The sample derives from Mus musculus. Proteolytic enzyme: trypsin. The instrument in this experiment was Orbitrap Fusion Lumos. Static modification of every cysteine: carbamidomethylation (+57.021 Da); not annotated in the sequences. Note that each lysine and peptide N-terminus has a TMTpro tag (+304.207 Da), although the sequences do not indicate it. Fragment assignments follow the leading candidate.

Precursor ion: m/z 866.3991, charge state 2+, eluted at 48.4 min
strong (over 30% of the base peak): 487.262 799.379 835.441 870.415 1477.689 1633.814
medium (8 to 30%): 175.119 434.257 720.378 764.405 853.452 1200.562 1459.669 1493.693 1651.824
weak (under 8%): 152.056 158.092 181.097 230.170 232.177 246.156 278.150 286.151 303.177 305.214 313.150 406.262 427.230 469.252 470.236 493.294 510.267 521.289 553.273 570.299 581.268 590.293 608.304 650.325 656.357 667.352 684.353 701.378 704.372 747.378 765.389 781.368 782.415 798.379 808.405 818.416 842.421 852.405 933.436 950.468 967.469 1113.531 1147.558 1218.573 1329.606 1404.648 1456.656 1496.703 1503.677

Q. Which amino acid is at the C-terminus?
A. Arginine [R].

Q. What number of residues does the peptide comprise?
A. Peptide length = 13 residues.

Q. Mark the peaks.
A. 175.119 is y1 +R, 246.156 is y2 +A, 303.177 is y3 +G, 487.262 is y5 +PS, 434.257 is b1 +E, 521.289 is b2 +S, 684.353 is b3 +Y, 799.379 is b4 +D, 870.415 is b5 +A, 967.469 is b6 +P, 158.092 is y1-NH3, 286.151 is y3-NH3, 469.252 is y5-H2O, 470.236 is y5-NH3, 570.299 is y6-H3PO4, 667.352 is y7-H3PO4, 764.405 is y8-H3PO4, 835.441 is y9-H3PO4, 950.468 is y10-H3PO4, 1113.531 is y11-H3PO4, 1200.562 is y12-H3PO4, 781.368 is b4-H2O, 852.405 is b5-H2O, 1147.558 is b8-H3PO4, 406.262 is a1, 493.294 is a2, 656.357 is a3, 842.421 is a5, 313.150 is int. PSGA, 305.214 is whole tag

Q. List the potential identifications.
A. ESYDAPPT(+79.97)PSGAR (99%)

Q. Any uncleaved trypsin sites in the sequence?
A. Zero missed sites.

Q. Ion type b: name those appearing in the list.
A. b1, b2, b3, b4, b5 and b6.

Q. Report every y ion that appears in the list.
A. y1, y2, y3 and y5.